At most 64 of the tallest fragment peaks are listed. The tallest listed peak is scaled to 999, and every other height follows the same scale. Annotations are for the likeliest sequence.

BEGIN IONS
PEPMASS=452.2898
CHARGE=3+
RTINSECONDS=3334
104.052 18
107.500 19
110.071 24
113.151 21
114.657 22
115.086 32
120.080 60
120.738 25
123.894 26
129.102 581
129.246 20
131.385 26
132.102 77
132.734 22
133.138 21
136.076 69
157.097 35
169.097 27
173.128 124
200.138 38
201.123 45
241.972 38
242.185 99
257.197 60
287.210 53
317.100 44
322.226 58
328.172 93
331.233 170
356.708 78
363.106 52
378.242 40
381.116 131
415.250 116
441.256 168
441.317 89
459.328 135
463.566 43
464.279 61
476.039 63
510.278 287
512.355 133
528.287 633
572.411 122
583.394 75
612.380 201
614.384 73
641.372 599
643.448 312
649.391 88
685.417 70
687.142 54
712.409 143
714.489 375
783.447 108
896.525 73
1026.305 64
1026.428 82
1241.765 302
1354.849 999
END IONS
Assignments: y1 +L at 132.102 | y3 +KA at 331.233 | y4 +K at 459.328 | y5 +L at 572.411 | y6 +A at 643.448 | y6^2+ at 322.226 | y7 +A at 714.489 | b3 +RNG at 328.172 | b4 +L at 441.256 | b5 +S at 528.287 | b6 +L at 641.372 | b7 +A at 712.409 | b7^2+ at 356.708 | b8 +A at 783.447 | b9 +L at 896.525 | b12^2+ +KKA at 612.380 | y4-H2O at 441.317 | b5-H2O at 510.278 | precursor at 1354.849 | int LS-CO at 173.128 | int KA at 200.138 | int LS at 201.123 | int LK at 242.185 | int KK at 257.197
Top hit: RNGLSLAALKKAL
Match probability: 99%
Modified residues: none | Theoretical neutral mass: 1353.8456 Da | Share of listed intensity explained: 66% | Source protein: Histone H1.5 (H1-5, P16401) | Species: Homo sapiens | Measured neutral mass: 1353.848 Da | Order not shown by the fragments: R1-G3, K11-A12

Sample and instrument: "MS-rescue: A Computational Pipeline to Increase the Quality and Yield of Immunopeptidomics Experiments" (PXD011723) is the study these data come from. This sample is of Homo sapiens origin. Conditions of this sample: strain: Jurkat; material: cells; health: T-cell acute lymphoblastic leukemia; treatment: lysis with sodium deoxycholate; dose: 0.25% (w/v); extract: HLA class I immunoprecipitation (W6/32); fraction: pooled odd fractions. The analysis was done without digesting the sample with a protease. Instrument | Orbitrap Fusion Lumos.